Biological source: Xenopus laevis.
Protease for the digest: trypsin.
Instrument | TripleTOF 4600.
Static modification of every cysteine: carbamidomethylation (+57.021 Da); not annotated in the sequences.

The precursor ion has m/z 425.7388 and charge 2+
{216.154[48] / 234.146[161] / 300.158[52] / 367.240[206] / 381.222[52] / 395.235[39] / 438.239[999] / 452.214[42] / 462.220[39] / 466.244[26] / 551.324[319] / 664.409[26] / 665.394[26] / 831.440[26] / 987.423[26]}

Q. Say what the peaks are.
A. 234.146: y(2) | 300.158: b(3) | 395.235: b(4)-H2O | 438.239: y(4) | 551.324: y(5) | 664.409: y(6)

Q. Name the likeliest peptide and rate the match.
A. EGLIGFSK (near certain, 99%)

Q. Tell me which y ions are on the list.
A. y2, y4, y5 and y6.

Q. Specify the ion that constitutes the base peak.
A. Ion y(4) is the peak at m/z 438.239: the last 4 residues (GFSK), charge 1+.

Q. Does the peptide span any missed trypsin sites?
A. It has none.

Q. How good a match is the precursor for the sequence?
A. A theoretical m/z of 425.7371 puts the error at +4.0 ppm.